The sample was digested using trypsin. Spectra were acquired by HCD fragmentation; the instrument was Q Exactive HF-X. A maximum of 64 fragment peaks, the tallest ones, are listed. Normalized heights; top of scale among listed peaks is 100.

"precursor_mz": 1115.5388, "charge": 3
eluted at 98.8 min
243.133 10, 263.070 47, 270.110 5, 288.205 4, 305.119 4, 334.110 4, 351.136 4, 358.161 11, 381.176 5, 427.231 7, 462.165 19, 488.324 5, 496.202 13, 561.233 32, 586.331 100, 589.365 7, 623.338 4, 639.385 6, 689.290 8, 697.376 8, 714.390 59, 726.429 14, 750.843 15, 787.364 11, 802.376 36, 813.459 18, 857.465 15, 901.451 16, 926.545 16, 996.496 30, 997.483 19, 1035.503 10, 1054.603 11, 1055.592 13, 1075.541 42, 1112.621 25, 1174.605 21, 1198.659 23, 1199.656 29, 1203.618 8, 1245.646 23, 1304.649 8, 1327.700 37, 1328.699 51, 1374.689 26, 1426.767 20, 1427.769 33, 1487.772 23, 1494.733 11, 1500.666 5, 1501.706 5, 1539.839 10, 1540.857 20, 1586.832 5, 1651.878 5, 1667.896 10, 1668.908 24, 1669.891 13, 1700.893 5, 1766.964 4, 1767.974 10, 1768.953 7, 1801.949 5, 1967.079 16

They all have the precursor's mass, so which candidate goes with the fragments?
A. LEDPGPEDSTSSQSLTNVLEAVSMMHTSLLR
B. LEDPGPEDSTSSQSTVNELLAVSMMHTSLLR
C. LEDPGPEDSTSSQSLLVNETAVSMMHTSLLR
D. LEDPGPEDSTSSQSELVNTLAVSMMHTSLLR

LEDPGPEDSTSSQSLTNVLEAVSMMHTSLLR, option A.

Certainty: 99%
Peak labels: 288.205 (y_2 +LR); 488.324 (y_4 +SL); 589.365 (y_5 +T); 726.429 (y_6 +H); 857.465 (y_7 +M); 1075.541 (y_9 +SM); 1174.605 (y_10 +V); 1245.646 (y_11 +A); 623.338 (y_11^2); 1374.689 (y_12 +E); 1487.772 (y_13 +L); 1586.832 (y_14 +V); 1700.893 (y_15 +N); 1801.949 (y_16 +T); 901.451 (y_16^2); 243.133 (b_2 +LE); 358.161 (b_3 +D); 270.110 (internal DPG); 381.176 (internal PGPE); 496.202 (internal PGPED)